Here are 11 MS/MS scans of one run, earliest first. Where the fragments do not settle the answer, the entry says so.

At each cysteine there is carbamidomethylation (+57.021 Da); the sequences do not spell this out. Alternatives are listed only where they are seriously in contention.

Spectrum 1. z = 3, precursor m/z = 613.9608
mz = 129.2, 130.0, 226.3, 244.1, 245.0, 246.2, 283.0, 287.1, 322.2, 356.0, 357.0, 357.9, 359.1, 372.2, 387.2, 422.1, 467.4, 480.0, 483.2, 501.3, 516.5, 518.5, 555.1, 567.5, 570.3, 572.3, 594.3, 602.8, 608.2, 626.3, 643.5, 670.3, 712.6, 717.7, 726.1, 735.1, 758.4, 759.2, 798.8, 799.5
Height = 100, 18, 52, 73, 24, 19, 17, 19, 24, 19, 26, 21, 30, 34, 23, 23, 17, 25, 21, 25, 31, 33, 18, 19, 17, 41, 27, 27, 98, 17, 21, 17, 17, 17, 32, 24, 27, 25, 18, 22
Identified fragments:
y1-H2O 129.2
b2 or y2 244.1
y6 2+ 322.2
b3 or y3 372.2
y9 2+ 480.0
b4-H2O or y4-H2O 483.2
y4 501.3
y5 572.3
parent-H2O 3+ 608.2
y6 643.5
y12 2+ or b12 2+ 670.3
y13 2+ or b13 2+ 735.1
y7 758.4
b14 2+ or y14 2+ 798.8
Match: ENKEEETSIDAAEKPK with a sodium ion in place of a proton (+21.982 Da); the site is not settled
Assignment confidence: 90%
Could also be: none found

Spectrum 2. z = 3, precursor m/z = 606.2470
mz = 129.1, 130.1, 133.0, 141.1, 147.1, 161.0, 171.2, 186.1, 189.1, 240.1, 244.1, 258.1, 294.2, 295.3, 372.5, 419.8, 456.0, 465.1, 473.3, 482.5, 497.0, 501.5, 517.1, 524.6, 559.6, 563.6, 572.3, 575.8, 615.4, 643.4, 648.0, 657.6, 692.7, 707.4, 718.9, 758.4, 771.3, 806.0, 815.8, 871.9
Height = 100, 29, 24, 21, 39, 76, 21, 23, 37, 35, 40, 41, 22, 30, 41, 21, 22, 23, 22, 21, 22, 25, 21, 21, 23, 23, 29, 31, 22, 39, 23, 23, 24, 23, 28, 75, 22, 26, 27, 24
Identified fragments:
y1-H2O 129.1
y1 147.1
a2 161.0
b2-H2O 171.2
b2 189.1
b3-H2O 258.1
y2 294.2
b10 2+ 473.3
b11 2+ 501.5
y12 2+ 648.0
y13-H2O 2+ 718.9
y14 2+ 771.3
y15-H2O 2+ 806.0
Match: TSSSCGGGNHGYNN[Deamidated]EFK
Assignment confidence: 45%
Could also be: TSSSCGGGNHGYN[Deamidated]NEFK, 40%; something else, 15%

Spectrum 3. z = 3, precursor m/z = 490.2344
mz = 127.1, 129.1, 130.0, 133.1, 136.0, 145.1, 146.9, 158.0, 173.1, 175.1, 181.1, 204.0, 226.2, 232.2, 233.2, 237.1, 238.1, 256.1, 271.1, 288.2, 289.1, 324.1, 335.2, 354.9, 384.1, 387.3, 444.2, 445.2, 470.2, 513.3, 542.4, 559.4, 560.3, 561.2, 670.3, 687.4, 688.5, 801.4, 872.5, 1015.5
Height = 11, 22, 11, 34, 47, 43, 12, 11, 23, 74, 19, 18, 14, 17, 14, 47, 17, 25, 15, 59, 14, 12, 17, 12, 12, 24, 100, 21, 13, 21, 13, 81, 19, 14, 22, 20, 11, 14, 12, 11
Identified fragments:
immonium Y 136.0
a2 145.1
y1-NH3 158.0
b2 173.1
y1 175.1
b3-H2O 256.1
y2-NH3 271.1
y2 288.2
y3 387.3
y4 444.2
y4 iso1 445.2
b9 2+ 513.3
y5 559.4
y5 iso1 560.3
y6-NH3 670.3
y6 687.4
y6 iso1 688.5
y7 801.4
y8 872.5
y9-NH3 1015.5
Match: ATTYCANQN[Deamidated]GVLR
Assignment confidence: 98%
Could also be: none found
Elemental formula: C60H97N19O22S
Bond coverage: 9 of 12

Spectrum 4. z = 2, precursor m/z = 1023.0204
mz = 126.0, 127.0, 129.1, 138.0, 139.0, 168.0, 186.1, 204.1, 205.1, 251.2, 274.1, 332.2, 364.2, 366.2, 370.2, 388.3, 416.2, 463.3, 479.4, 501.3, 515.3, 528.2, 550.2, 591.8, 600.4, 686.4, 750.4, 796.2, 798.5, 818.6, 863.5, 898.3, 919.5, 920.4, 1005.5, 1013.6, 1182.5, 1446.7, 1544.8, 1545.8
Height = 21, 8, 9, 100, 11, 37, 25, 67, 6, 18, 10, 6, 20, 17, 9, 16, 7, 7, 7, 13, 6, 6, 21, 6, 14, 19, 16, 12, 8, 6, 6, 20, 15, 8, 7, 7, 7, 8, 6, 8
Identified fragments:
y1-H2O 129.1
y2-H2O 186.1
y2 204.1
b2 251.2
y3 364.2
b3-H2O 370.2
b3 388.3
y4 463.3
b4 501.3
y5 550.2
b10 2+ 591.8
b5 600.4
y7 750.4
b7-H2O 798.5
y8 863.5
y16 2+ 898.3
b10 1182.5
y14 1544.8
Match: LHHLVESHNN[Deamidated]ITVSVCGK
Assignment confidence: 80%
Could also be: LHHLVESHN[Deamidated]NITVSVCGK, 20%

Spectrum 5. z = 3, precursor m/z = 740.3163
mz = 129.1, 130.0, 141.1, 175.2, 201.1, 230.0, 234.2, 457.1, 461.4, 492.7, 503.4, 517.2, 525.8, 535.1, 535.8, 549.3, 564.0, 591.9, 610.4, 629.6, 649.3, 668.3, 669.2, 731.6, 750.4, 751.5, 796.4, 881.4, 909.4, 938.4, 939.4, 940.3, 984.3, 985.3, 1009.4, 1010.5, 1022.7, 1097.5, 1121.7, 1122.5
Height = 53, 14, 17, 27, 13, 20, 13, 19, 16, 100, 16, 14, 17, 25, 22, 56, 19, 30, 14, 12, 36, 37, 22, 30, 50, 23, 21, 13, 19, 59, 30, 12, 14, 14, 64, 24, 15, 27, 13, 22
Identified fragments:
a2 129.1
y1 175.2
b8 2+ 492.7
b9 2+ 549.3
y5 649.3
y6 750.4
y6 iso1 751.5
y7 881.4
y8 938.4
y8 iso1 939.4
b8 984.3
y9 1009.4
y9 iso1 1010.5
b9 1097.5
y10 1122.5
Match: GVM[Oxidation]MHHCN[Deamidated]LIAGMTGQCER
Assignment confidence: 50%
Could also be: GVMM[Oxidation]HHCN[Deamidated]LIAGMTGQCER, 40%
Protein: long-chain-fatty-acid--CoA ligase (ACSL4, A0A0B8RW50)

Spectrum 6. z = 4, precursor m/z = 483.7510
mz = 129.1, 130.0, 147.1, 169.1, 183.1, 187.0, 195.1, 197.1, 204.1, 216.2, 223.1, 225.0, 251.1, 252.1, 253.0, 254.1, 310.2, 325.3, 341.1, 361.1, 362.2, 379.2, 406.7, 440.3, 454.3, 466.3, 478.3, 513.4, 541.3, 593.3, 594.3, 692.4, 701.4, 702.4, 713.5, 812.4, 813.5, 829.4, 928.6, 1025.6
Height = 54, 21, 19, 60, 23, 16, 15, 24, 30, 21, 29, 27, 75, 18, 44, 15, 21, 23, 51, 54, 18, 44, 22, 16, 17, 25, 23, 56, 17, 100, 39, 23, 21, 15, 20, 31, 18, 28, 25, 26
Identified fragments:
y1-H2O 129.1
y1 147.1
y2-NH3 187.0
y2 204.1
a2 223.1
b2 251.1
y8 3+ 310.2
y3 341.1
b3-H2O 361.1
b3 379.2
y4 or b8 2+ 454.3
b4 478.3
y9 2+ 513.4
y5 541.3
b5 593.3
b5 iso1 594.3
b6 692.4
y6 701.4
y7-NH3 812.4
y7-NH3 iso1 813.5
y7 829.4
y8 928.6
y9 1025.6
Match: HLQVN[Deamidated]VTNPVQCSLHGK
Assignment confidence: 98%
Could also be: none found
Elemental formula: C82H134N26O26S
Bond coverage: 13 of 16
Protein: Unconventional myosin-Id (MYO1D, A0A0B8RTG1)

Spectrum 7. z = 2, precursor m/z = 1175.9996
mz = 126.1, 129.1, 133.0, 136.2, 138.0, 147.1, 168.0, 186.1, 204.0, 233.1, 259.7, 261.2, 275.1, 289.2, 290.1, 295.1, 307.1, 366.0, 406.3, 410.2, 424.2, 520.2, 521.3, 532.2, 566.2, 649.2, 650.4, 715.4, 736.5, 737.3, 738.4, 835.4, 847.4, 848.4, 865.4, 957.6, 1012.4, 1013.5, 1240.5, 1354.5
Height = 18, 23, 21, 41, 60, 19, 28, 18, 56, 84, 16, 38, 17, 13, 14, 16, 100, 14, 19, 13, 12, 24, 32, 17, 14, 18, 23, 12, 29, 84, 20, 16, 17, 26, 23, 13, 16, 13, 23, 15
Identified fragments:
y1-H2O 129.1
immonium Y 136.2
y1 147.1
a2 233.1
b2 261.2
y2-H2O 289.2
y2-NH3 290.1
y2 307.1
y3 or b3-H2O 406.3
b3 424.2
b5-H2O 520.2
y4 521.3
y5 650.4
y6 737.3
y6 iso1 738.4
y7-H2O 847.4
y7-NH3 848.4
y7 or b8-H2O 865.4
y8 1012.4
y8 iso1 1013.5
y10 1240.5
y11 1354.5
Match: FIYGGCQGNNNNFQSEN[Deamidated]VCK
Assignment confidence: 95%
Could also be: none found
Elemental formula: C98H143N29O35S2
Bond coverage: 10 of 19

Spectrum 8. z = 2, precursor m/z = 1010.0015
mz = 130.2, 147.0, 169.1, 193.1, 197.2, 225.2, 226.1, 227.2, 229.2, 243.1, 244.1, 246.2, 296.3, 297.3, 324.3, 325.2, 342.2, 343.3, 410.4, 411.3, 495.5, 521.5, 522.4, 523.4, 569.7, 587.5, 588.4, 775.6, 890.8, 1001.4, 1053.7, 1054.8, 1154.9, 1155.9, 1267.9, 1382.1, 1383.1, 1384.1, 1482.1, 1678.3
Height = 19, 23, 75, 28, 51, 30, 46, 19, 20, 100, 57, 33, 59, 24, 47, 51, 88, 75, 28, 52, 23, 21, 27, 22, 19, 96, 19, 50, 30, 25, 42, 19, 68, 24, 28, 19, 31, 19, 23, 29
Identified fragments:
y1-NH3 130.2
b2-H2O 225.2
b2 243.1
y2 246.2
b3-H2O 324.3
b3-NH3 325.2
b3 342.2
b5-NH3 521.5
y5 587.5
y5 iso1 588.4
y7 775.6
y8 890.8
parent-H2O 2+ 1001.4
y9 1053.7
y9 iso1 1054.8
y10 1154.9
y10 iso1 1155.9
y11 1267.9
y12 1383.1
y12 iso1 1384.1
y13 1482.1
Match: QNVPVVN[Deamidated]ITYDSTPEDVK
Assignment confidence: 75%
Could also be: QN[Deamidated]VPVVNITYDSTPEDVK, 10%; Q[Deamidated]NVPVVNITYDSTPEDVK, 5%

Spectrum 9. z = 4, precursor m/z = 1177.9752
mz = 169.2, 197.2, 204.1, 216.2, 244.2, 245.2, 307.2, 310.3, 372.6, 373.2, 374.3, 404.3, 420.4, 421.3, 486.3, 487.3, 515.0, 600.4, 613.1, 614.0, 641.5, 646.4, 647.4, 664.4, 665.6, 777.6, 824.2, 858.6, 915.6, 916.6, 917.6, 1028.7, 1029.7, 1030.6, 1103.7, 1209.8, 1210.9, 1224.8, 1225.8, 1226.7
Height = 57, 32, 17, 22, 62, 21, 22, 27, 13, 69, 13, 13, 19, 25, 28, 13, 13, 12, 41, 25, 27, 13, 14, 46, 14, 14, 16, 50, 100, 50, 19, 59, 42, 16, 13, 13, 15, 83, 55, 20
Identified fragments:
a2 216.2
b2 244.2
y2 307.2
b6 2+ 372.6
b3 373.2
b3 iso1 374.3
y3-NH3 404.3
y3 421.3
b4 486.3
y9 2+ 515.0
y11 2+ 613.1
y5 641.5
b5 646.4
y7 858.6
y8 915.6
y8 iso1 916.6
y9 1028.7
y9 iso1 1029.7
b9 1103.7
y11 1224.8
y11 iso1 1225.8
Match: NEELCPLSCPPHSHYEECSYGCPM[Oxidation]SCGDLPVLGGCGYNCK selected as M+2
Assignment confidence: 85%
Could also be: something else, 15%
Elemental formula: C193H288N54O68S8
Bond coverage: 13 of 39

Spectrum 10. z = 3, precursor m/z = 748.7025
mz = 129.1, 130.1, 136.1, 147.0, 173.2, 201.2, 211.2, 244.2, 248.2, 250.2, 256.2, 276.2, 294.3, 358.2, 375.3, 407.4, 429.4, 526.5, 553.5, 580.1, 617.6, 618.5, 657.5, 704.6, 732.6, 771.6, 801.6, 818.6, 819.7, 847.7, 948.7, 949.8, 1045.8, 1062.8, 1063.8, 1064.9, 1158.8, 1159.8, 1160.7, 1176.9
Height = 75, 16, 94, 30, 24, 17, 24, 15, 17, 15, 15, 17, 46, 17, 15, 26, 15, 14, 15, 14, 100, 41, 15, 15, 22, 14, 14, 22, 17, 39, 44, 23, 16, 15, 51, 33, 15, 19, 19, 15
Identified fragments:
y1-H2O 129.1
immonium Y 136.1
a2 248.2
b2 or y2-H2O 276.2
y2 294.3
y3 407.4
y10-H2O 2+ 580.1
y5 617.6
y5 iso1 618.5
b6 704.6
y6 732.6
b7-NH3 801.6
b7 818.6
y7 847.7
y8 948.7
y8 iso1 949.8
y9 1063.8
y9 iso1 1064.9
y10-NH3 1159.8
y10 1176.9
Match: FKNDQANYSLN[Deamidated]TDDPLIFK
Assignment confidence: 75%
Could also be: FKNDQAN[Deamidated]YSLNTDDPLIFK, 15%
Protein: Adenosine deaminase (ADA, A0A0B8RW47)

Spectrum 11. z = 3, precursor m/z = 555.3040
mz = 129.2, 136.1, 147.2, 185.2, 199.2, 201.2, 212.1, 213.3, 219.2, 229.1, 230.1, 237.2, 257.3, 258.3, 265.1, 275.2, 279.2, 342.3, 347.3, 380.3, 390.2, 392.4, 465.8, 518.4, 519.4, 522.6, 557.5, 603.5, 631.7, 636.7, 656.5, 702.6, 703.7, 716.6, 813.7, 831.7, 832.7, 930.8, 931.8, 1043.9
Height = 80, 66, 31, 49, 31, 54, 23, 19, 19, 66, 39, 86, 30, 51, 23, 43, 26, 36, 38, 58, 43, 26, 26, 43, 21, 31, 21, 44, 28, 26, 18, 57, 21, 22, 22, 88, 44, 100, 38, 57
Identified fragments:
b2 129.2
immonium Y 136.1
y1 147.2
b3-H2O 212.1
y2-H2O 257.3
y2 275.2
y3 390.2
y8 2+ 465.8
y4 518.4
y9 2+ 522.6
y5 631.7
y11 2+ 636.7
y6 702.6
y6 iso1 703.7
y7 831.7
y7 iso1 832.7
y8 930.8
y8 iso1 931.8
y9 1043.9
Match: GATYN[Deamidated]IIVEALKDQK
Assignment confidence: 90%
Could also be: none found
Elemental formula: C74H122N18O25
Bond coverage: 11 of 14

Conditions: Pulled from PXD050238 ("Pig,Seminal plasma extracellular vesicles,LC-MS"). Sample organism: Sus scrofa domesticus. Experimental condition: strain: Yorkshire; material: seminal plasma extracellular vesicles; extract: ultracentrifugation-isolated vesicles, urea lysis, FASP trypsin digest. Cleaved with trypsin. Acquisition: HCD on Orbitrap Fusion. Expect fragment mass errors of up to 0.5 m/z.